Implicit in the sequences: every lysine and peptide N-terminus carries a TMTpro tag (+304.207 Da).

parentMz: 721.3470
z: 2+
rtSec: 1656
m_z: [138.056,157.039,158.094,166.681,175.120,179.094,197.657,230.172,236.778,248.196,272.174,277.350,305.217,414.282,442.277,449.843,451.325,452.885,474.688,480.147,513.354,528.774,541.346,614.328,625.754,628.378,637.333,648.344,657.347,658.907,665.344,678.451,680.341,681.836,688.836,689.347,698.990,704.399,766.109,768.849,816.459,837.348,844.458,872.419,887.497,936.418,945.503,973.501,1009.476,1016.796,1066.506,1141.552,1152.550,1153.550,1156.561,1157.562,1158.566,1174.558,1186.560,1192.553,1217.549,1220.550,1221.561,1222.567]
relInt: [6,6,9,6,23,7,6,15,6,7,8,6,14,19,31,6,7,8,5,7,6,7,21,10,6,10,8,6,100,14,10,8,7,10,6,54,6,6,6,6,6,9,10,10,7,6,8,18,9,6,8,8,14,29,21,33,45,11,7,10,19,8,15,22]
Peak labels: 158.094: y1-NH3 | 175.120: y1 | 305.217: intact tag | 414.282: a1 | 442.277: b1 | 513.354: a2 | 541.346: b2 | 628.378: b3 | 689.347: parent-CH4SO(2+) | 816.459: a5 | 837.348: y7-CH4SO | 844.458: b5 | 936.418: y8-CH4SO | 945.503: a6 | 973.501: b6
Best candidate: HVSSEEM[Oxidation]M[Oxidation]R (near certain)
Elemental formula: C51[13C]7H97N15[15N]2O21S2
Error: +9.2 ppm
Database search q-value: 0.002
Observed mass: 1440.679 Da

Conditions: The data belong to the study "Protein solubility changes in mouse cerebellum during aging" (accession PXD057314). The biological source of the sample is Mus musculus. The sample: run type: fraction series; material: cerebellum; fraction: 42. Proteolytic enzyme: trypsin. MS/MS on Orbitrap Exploris 480, fragmentation by HCD.